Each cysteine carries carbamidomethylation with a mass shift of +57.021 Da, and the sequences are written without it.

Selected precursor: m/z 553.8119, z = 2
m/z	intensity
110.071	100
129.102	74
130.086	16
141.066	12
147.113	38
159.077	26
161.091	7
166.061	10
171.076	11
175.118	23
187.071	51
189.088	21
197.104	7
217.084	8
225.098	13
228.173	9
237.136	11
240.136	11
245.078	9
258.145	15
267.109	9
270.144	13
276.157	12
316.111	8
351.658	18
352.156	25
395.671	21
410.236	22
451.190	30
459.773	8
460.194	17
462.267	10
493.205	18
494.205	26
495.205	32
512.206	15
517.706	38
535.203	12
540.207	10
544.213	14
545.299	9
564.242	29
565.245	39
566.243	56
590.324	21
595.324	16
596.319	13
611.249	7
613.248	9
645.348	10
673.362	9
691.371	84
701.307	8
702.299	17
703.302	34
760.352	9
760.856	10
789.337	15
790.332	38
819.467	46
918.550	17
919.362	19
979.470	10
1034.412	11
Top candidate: STVKTQSISR
Confidence: firm, 99%
Modifications: none | Precursor error: +0.1 ppm | Bond coverage: 6 of 9 | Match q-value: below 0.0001 | Neutral mass: 1105.609 Da
Interpreted peaks:
175.118  y1
462.267  y4
590.324  y5
691.371  y6
819.467  y7
410.236  y7 2+
459.773  y8 2+
189.088  b2
645.348  b6
673.362  y6-H2O
171.076  b2-H2O
270.144  b3-H2O
161.091  a2
545.299  precursor-NH3 2+

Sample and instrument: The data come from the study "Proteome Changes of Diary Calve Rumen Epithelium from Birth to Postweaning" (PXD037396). The sample material stems from Bos taurus. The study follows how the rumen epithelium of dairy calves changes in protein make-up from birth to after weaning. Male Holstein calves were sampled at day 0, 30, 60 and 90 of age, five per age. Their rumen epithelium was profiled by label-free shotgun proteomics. Sample conditions: strain: Holstein; material: rumen epithelium. The protein sample was treated with trypsin for digestion. Acquisition: HCD on Q Exactive HF.